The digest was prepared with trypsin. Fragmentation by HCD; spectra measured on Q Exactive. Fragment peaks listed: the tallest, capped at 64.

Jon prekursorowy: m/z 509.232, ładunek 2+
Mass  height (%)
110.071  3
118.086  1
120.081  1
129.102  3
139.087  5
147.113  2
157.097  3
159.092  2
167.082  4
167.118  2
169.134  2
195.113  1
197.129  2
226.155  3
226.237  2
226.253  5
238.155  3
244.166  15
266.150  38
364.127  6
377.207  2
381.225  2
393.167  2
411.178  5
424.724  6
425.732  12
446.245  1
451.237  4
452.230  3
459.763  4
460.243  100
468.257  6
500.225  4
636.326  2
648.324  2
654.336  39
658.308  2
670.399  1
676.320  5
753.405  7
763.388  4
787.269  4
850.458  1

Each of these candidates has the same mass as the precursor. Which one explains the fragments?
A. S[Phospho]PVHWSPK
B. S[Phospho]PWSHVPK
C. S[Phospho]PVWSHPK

Option C, S[Phospho]PVWSHPK.

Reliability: very high, 99%
Fragment annotation:
- 147.113: y1
- 244.166: y2
- 381.225: y3
- 468.257: y4
- 654.336: y5
- 753.405: y6
- 377.207: y6++
- 850.458: y7
- 425.732: y7++
- 364.127: b3
- 129.102: y1-H2O
- 226.155: y2-H2O
- 636.326: y5-H2O
- 167.082: b2-H3PO4
- 266.150: b3-H3PO4
- 452.230: b4-H3PO4
- 676.320: b6-H3PO4
- 460.243: precursor-H3PO4++
- 500.225: precursor-H2O++
- 169.134: int PV-CO
- 197.129: int PV
- 393.167: int WSH-H2O
- 411.178: int WSH
- 110.071: Imm-H
- 159.092: Imm-W